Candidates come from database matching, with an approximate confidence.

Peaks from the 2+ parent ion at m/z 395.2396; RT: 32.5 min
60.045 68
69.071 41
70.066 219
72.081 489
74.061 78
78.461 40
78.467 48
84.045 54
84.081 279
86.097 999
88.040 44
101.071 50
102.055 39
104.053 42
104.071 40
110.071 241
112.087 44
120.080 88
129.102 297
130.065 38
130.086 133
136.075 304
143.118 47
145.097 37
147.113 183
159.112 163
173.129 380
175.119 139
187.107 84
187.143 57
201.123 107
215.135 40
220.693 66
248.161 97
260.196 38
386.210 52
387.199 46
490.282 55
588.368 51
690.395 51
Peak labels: 86.097 immonium L/I; 72.081 immonium V; 173.129 SI-CO internal; 129.102 y1-H2O; 84.081 immonium K-NH3; 147.113 y1; 159.112 a2; 130.086 y1-NH3; 201.123 SI internal; 248.161 y2; 187.107 b2; 74.061 immonium T; 60.045 immonium S; 490.282 y4; 84.045 immonium E-H2O; 690.395 y6; 102.055 immonium E
Likeliest peptide: VSIIETK (confidence 0.98)
Precursor mass error: +0.4 ppm
Cleavages seen: 5 of 6
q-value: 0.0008
Protein: Sentrin-specific protease 2 (SENP2, Q9HC62)
Organism: Homo sapiens
Neutral mass: 788.465 Da
Order not fixed by the main ion series: I4-E5

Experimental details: Source species: Homo sapiens. The sample: strain: HEK293; material: cell lysate; extract: GFP-Trap affinity pull-down. The digesting enzyme was trypsin. The spectra come from Q Exactive HF-X, and fragmentation was by HCD.